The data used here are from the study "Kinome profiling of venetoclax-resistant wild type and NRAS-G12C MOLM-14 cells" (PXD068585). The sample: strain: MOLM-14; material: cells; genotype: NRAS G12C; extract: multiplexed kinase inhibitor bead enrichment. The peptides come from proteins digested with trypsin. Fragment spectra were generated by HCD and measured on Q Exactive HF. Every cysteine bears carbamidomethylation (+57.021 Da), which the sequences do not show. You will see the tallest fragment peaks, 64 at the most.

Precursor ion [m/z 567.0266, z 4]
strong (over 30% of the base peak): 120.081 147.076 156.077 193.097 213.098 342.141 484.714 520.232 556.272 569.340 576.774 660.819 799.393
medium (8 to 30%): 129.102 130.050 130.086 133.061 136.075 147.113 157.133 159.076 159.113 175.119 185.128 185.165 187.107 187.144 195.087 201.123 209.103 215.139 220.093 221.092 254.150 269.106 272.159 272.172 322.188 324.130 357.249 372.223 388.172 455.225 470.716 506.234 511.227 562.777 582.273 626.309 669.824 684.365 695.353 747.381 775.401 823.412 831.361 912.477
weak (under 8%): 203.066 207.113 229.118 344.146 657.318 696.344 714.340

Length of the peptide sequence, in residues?
A total of 22 residues.

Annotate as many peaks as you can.
y1 +H (156.077); y2 +G (213.098); y3 +E (342.141); y4 +I (455.225); y5 +T (556.272); y6 +T (657.318); y7 +G (714.340); b8 (831.361); b9++ +H (484.714); b10++ +A (520.232); b11++ +I (576.774); b12++ +V (626.309); b13++ +S (669.824); y2-H2O (195.087); y3-H2O (324.130); y17-H2O++ (823.412); b10-H2O++ (511.227); b13-H2O++ (660.819); a2 (207.113); internal-AI-CO (157.133); internal-SA (159.076); internal-VS-CO (159.113); internal-AI (185.128); internal-VS (187.107); internal-TI-CO (187.144); internal-AH (209.103); internal-TI (215.139); internal-HAI (322.188); imm. F (120.081)

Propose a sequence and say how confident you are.
FSTHESAAHAIVSVNGTTIEGH [99%]